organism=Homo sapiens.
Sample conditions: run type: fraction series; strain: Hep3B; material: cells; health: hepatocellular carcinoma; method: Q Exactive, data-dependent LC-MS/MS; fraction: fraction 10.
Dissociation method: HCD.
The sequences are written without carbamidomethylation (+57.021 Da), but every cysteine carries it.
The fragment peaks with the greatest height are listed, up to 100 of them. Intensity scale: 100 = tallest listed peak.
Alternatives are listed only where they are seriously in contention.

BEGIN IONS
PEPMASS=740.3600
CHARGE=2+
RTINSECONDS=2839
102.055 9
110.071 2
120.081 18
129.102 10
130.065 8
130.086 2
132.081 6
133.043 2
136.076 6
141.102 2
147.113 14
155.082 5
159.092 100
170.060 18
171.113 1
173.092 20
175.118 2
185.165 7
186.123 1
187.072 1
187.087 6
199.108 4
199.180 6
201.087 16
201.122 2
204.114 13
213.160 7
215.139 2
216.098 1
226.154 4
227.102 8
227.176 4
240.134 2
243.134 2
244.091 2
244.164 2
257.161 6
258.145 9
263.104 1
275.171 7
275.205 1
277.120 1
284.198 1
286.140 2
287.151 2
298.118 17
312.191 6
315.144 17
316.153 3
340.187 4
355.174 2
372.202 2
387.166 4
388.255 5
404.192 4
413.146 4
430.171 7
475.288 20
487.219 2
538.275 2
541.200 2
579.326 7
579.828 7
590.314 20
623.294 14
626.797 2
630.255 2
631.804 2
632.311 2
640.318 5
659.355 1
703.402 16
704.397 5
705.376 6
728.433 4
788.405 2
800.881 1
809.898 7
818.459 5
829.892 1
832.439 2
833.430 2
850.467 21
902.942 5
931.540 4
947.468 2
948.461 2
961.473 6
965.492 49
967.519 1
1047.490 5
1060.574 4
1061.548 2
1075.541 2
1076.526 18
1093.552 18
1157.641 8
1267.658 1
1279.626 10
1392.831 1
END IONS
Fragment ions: immonium E 102.055 | immonium F 120.081 | y(1)-H2O 129.102 | y(1)-NH3 130.086 | y(1) 147.113 | immonium W 159.092 | a(2) 173.092 | b(2) 201.087 | int(SL) 201.122 | int(QD-CO) 216.098 | int(QD) 244.091 | y(2)-H2O 257.161 | y(2)-NH3 258.145 | int(DF) 263.104 | y(2) 275.171 | int(WQ-CO) 287.151 | int(WQ) 315.144 | int(LDS) 316.153 | b(3) 387.166 | y(3) 388.255 | int(WQD) 430.171 | y(4) 475.288 | y(9)-H2O²⁺ 538.275 | y(5) 590.314 | b(5) 630.255 | y(10)-NH3²⁺ 631.804 | y(10)-NH3²⁺ iso1 632.311 | y(10)²⁺ 640.318 | y(6) 703.402 | y(7) 850.467 | y(8)-NH3 948.461 | y(8) 965.492 | y(9)-H2O 1075.541 | y(9)-NH3 1076.526 | y(9) 1093.552 | y(10) 1279.626
Matches:
1. AEWQDFLDSLQK 0.99
Mods: none; Intensity explained: 62%; Bond coverage: 10 of 11